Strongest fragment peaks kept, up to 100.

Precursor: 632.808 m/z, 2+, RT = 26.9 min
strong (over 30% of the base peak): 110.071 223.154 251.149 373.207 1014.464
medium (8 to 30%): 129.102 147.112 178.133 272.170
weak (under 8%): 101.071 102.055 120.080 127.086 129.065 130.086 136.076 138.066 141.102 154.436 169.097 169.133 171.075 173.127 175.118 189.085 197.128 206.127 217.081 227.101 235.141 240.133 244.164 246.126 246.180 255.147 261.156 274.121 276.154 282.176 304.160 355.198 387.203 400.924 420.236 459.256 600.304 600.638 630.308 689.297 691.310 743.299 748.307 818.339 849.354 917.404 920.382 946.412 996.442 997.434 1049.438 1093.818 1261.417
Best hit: HIPVEC(cam)QEPR (secure)
Mods: carbamidomethylation on C6; Monoisotopic mass: 1263.6030 Da; Share of listed intensity explained: 61%; Bonds covered: 6 of 9; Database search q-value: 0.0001; Protein's organism: Mytilus edulis; Neutral mass: 1263.601 Da; Residues whose order the peaks leave open: H1-I2, C6-E8
Explained peaks:
- 175.118: y1
- 272.170: y2
- 689.297: y5
- 818.339: y6
- 917.404: y7
- 1014.464: y8
- 251.149: b2
- 255.147: y2-NH3
- 996.442: y8-H2O
- 997.434: y8-NH3
- 223.154: a2
- 169.133: internal PV-CO
- 197.128: internal PV
- 227.101: internal EP
- 743.299: internal PVEC(cam)QE
- 101.071: immonium Q
- 102.055: immonium E
- 110.071: immonium H

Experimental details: Derived from Mytilus edulis. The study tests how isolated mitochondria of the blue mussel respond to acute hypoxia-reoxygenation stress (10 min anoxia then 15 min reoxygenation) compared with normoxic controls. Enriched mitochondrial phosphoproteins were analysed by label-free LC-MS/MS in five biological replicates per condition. Sample details: material: digestive gland mitochondria; extract: phosphoprotein enrichment; treatment: hypoxia-reoxygenation (10 min anoxia, 15 min reoxygenation). Cleaved with trypsin. Spectrometer: Q Exactive.